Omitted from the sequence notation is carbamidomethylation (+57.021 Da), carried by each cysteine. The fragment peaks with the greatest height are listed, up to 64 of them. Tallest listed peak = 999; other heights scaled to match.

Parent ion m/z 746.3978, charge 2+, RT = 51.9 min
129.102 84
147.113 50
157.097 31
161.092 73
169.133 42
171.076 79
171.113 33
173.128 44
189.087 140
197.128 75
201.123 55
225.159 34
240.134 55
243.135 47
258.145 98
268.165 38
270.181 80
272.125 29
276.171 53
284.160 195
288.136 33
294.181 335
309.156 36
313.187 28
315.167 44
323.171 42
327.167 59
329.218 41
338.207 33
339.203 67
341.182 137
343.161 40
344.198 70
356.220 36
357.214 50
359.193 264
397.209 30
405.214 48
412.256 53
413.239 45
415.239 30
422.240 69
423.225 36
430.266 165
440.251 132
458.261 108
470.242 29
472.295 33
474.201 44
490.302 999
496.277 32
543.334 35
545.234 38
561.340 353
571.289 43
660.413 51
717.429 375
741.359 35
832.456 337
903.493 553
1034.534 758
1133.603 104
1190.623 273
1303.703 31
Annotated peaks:
y1-H2O	129.102
y1	147.113
GV internal	157.097
a2	161.092
PV-CO internal	169.133
b2-H2O	171.076
LG internal	171.113
SL-CO internal	173.128
b2	189.087
PV internal	197.128
SL internal	201.123
SLG-H2O internal	240.134
SLG internal	258.145
VAP internal	268.165
LGV internal	270.181
DGV internal	272.125
y2-H2O	276.171
b3-H2O	284.160
GVM internal	288.136
y2	294.181
b4-H2O	341.182
ADGV internal	343.161
PVF internal	344.198
SLGV internal	357.214
b4	359.193
a5	430.266
b5-H2O	440.251
b5	458.261
y4-H2O	472.295
y4	490.302
y5	561.340
b6-H2O	571.289
y6	660.413
y7	717.429
y8	832.456
y9	903.493
y10	1034.534
y11	1133.603
y12	1190.623
y13	1303.703
Candidate sequences:
#1 TSLGVMADGVAPVFK (firm)
PTMs: none
Error: +0.5 ppm
Explained intensity: 87%
Bond coverage: 12 of 14
Protein match: WW domain-binding protein 4 (WBP4, O75554)
Observed mass: 1490.781 Da
Residues the ladder does not order: T1-S2, P12-V13

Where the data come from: The sample originates from Homo sapiens. Fragmentation method: HCD.